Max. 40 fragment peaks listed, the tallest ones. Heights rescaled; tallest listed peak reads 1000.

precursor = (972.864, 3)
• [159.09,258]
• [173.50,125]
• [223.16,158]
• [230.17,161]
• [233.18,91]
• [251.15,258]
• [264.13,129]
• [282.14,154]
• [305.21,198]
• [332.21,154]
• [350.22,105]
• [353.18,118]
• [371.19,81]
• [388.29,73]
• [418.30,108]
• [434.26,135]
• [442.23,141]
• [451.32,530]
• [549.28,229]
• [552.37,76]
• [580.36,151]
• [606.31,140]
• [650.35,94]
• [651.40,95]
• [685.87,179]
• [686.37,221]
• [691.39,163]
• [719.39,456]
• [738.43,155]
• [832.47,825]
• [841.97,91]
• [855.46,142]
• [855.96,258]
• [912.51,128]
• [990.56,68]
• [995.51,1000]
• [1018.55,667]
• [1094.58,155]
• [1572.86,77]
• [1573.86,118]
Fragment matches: y1 = 451.32, y2 = 580.36, y3 = 651.40, y4 = 738.43, y6 = 995.51, y7 = 1094.58, b1 = 434.26, b2 = 549.28, b3 = 606.31, b4 = 719.39, b5 = 832.47, b6 = 1018.55, b12 = 1572.86, b13²⁺ = 855.46, y13-H2O²⁺ = 841.97, a4 = 691.39, a6 = 990.56, int LH-CO = 223.16, int LH = 251.15, int HLV = 350.22, int PTTA = 371.19, int PTTAA = 442.23, immonium W = 159.09, whole tag = 305.21, b13²⁺ iso1 = 855.96, b12 iso1 = 1573.86
Ranking: {"[+304.2071]-EDGIIWPTTAALHLVPC[+57.0215]SAEK[+304.2071]": "secure"}
Molecular formula: C119[13C]14H212N28[15N]4O38S | Bonds covered: 14 of 20 | Observed mass: 2915.570 Da | Order taken from the database: P7-L12, P16-C17

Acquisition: Taxonomy: Rattus norvegicus. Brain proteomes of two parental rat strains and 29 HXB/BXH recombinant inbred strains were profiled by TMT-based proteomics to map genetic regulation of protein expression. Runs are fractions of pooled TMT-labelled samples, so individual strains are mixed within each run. Recorded for this sample: material: whole brain. The sample was digested using trypsin. Which instrument and fragmentation? Orbitrap Fusion and HCD.